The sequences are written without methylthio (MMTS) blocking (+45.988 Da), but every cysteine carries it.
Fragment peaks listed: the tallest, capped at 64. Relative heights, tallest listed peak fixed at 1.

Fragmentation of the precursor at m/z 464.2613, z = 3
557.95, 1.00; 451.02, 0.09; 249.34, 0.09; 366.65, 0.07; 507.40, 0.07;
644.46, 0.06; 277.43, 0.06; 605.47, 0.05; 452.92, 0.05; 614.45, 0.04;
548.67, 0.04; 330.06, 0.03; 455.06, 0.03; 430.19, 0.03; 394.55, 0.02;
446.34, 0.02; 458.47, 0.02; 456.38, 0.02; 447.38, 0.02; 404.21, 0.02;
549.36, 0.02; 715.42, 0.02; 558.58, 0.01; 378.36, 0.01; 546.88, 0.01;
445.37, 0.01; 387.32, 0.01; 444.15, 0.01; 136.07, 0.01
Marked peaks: 249.34 = a2, 394.55 = y6^2, 451.02 = y7^2, 458.47 = prec-H2O^3, 507.40 = y8^2, 557.95 = y9^2, 605.47 = y10-H2O^2, 614.45 = y10^2
First choice: YLTLLETPERR, probability 0.99
Mods: none
Observed mass: 1389.762 Da
Residues whose order the peaks leave open: E6-R11

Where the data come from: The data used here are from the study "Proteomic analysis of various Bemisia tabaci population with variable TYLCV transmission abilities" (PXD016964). This sample is of Bemisia tabaci origin. Enzyme used for proteolysis: trypsin. Spectrometer: LTQ Orbitrap Velos. MS2 resolution: low (0.5 m/z tolerance).